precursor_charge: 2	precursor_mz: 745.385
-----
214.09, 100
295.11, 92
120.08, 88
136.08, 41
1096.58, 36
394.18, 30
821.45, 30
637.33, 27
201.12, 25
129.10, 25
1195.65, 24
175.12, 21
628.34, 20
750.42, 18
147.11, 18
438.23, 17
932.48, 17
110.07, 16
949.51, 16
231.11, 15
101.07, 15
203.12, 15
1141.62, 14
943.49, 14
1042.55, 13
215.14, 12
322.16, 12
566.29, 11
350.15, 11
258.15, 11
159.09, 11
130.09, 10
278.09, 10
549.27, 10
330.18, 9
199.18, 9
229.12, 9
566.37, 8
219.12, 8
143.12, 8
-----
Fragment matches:
- 147.11: y1
- 438.23: y3
- 566.29: y4
- 637.33: y5
- 750.42: y6
- 821.45: y7
- 949.51: y8
- 1096.58: y9
- 1195.65: y10
- 295.11: b2
- 394.18: b3
- 129.10: y1-H2O
- 130.09: y1-NH3
- 258.15: y2-NH3
- 549.27: y4-NH3
- 932.48: y8-NH3
- 231.11: b2-CH4SO
- 330.18: b3-CH4SO
- 101.07: imm Q
- 120.08: imm F
- 136.08: imm Y
Rank 1: FM(ox)VFQALAQYQK
Reliability: 99%
Other possibilities: nothing close
PTMs: oxidation on M2 | Molecular formula: C70H104N16O18S | Calculated monoisotopic mass: 1488.7435 Da | Backbone bonds with an ion: 9 of 11 | Order not shown by the fragments: F1-M2, Y10-Q11

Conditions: The sample was obtained from Homo sapiens. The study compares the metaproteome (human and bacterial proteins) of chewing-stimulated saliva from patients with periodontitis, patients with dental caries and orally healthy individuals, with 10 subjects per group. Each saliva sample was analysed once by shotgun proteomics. Sample conditions: material: stimulated saliva; extract: LysC and trypsin digest; method: nano-LC C18 reversed phase, Q Exactive HF, top12 DDA HCD. Frag. method: HCD.